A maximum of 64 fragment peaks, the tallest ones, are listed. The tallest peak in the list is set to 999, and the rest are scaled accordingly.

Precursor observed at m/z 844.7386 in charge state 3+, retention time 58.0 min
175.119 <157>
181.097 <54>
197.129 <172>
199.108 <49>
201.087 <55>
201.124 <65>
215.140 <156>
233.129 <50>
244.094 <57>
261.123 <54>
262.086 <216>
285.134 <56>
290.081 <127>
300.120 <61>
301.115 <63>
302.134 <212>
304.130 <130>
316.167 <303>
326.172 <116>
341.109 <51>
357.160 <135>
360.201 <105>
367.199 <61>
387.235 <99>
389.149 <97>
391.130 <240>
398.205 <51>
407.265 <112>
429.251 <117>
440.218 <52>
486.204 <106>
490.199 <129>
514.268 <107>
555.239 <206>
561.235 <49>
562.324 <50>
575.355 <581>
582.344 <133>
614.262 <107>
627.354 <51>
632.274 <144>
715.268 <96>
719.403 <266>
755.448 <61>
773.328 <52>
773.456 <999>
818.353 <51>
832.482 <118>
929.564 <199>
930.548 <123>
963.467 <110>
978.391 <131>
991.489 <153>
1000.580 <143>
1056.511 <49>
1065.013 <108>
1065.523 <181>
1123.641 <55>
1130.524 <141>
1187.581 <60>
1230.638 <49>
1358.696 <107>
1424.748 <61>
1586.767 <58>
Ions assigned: 407.265 y3 +FLK, 575.355 y5 +PA, 773.456 y7 +PT, 387.235 y7^2+, 1000.580 y10 +AGV, 1358.696 y13 +END, 262.086 b2 +TC(cam), 391.130 b3 +E, 490.199 b4 +V, 561.235 b5 +A, 632.274 b6 +A, 818.353 b7 +W, 978.391 b8 +C(cam), 755.448 y7-H2O, 614.262 b6-H2O, 181.097 PT-H2O internal, 197.129 PV internal, 199.108 PT internal, 244.094 EN internal, 290.081 C(cam)E internal, 301.115 NDA internal, 316.167 PAF internal, 326.172 PVE internal, 357.160 C(cam)PV internal, 367.199 PTPA internal, 389.149 C(cam)EV internal, 429.251 PAFL internal, 440.218 PVEN internal, 486.204 C(cam)PVE internal, 514.268 PTPAF internal, 555.239 PVEND internal, 627.354 PTPAFL internal
Best match: TC(cam)EVAAWC(cam)PVENDAGVPTPAFLK
Estimated confidence: 99%
Alternatives: nothing close
PTMs: carbamidomethylation on C2 and carbamidomethylation on C8
Theoretical neutral mass: 2531.1825 Da
Mass error: +4.5 ppm
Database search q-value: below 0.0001
From protein: P2X purinoceptor 4 (P2rx4, Q9JJX6)
Residues: 158-180
Species: Mus musculus
Precursor neutral mass: 2531.194 Da
Residues the ladder does not order: T1-C2, P9-V10, E11-D13, A14-V16, P17-T18, P19-A20, F21-K23

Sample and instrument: The material is from Mus musculus. Sample details: strain: GAN-KP gastric cancer cells; material: extracellular vesicles from conditioned medium. Protease: trypsin. Instrument for these spectra: Q Exactive.